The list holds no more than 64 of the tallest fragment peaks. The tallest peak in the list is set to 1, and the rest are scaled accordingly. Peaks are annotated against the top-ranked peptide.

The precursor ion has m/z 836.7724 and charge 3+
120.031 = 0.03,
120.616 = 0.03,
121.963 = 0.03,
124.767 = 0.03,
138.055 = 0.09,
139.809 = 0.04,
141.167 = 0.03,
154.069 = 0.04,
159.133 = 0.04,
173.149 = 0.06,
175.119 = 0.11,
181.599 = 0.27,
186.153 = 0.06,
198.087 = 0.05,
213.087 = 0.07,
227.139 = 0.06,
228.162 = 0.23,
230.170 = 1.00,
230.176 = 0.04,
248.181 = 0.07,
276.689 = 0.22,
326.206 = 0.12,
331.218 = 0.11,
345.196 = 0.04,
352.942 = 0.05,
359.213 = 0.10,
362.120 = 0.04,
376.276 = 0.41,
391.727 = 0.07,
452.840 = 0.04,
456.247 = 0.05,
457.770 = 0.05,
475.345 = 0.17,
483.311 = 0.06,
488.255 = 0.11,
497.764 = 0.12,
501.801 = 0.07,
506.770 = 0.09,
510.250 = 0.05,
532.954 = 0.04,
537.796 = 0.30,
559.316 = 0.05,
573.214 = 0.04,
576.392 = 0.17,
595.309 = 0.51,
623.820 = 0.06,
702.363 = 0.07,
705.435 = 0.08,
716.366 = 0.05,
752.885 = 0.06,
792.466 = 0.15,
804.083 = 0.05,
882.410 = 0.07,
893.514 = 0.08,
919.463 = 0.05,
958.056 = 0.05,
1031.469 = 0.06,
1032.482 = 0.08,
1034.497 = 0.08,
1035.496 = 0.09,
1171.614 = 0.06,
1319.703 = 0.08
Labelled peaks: cleaved tag at 230.170; a1 at 331.218; b1 at 359.213; y1 at 376.276; y2 at 475.345; b2 at 488.255; b5²⁺ at 537.796; y3 at 576.392; b6²⁺ at 595.309; b7²⁺ at 623.820; internal K(tmt)NDD at 702.363; y4 at 705.435; y5 at 792.466; y6 at 893.514; y11 at 1319.703
ID: (tmt)-EEK(tmt)NDDGPSGQTSETVK(tmt) [confident]
Calculated mass: 2507.2960 Da | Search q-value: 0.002

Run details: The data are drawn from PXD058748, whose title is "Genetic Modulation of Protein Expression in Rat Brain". Sample: Rattus norvegicus. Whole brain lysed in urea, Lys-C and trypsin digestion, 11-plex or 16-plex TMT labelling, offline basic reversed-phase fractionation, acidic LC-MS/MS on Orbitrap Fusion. Sample conditions: material: whole brain. Proteins were digested with trypsin. The fragmentation method was HCD, and the measurements were made on Orbitrap Fusion.